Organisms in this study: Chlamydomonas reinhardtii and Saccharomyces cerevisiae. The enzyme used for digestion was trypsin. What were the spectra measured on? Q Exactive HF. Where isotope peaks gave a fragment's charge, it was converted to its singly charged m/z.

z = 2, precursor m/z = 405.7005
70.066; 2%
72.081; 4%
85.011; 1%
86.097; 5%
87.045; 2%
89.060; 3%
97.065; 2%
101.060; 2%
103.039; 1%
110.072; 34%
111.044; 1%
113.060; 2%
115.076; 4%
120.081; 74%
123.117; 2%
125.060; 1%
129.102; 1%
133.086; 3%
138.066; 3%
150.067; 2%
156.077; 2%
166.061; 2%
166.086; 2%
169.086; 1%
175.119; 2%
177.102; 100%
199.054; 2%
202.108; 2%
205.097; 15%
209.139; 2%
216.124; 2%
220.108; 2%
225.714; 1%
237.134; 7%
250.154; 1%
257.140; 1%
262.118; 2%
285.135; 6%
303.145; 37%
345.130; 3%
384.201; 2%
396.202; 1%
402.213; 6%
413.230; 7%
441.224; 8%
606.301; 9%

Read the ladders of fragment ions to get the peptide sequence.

Charge 2+ and m/z 405.7005 put the neutral mass of the precursor at 809.386 Da.

Beginning at water plus a proton (19.018), read the y ions from the C-terminus:
y1 166.086: +147.068 = F
y2 303.145: +137.059 = H
y3 402.213: +99.068 = V
y5 606.301: +204.088 = possibly F + G
Last y ion to whole peptide (MH+): 204.09 = possibly F + G

b series | from N-terminus | start H+ (1.007):
b2 205.097: +204.090 = possibly F + G
b3 262.118: +57.021 = G

From b 262.118, y 402.213 and the neutral mass: 147.07 = F

So far the sequence reads [204.090]GFVHF, with masses in place of the unread parts.

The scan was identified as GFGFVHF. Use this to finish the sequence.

Gap 204.090 -> GF (204.090)
Whole peptide: calculated 809.386 Da, measured 809.386.

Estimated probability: 95%
Annotation:
166.09,y1
303.15,y2
402.21,y3
606.30,y5
205.10,b2
262.12,b3
285.14,y2-H2O
384.20,y3-H2O
177.10,a2
209.14,int VH-CO
237.13,int VH
441.22,int GFVH
72.08,V immonium
110.07,H immonium
120.08,F immonium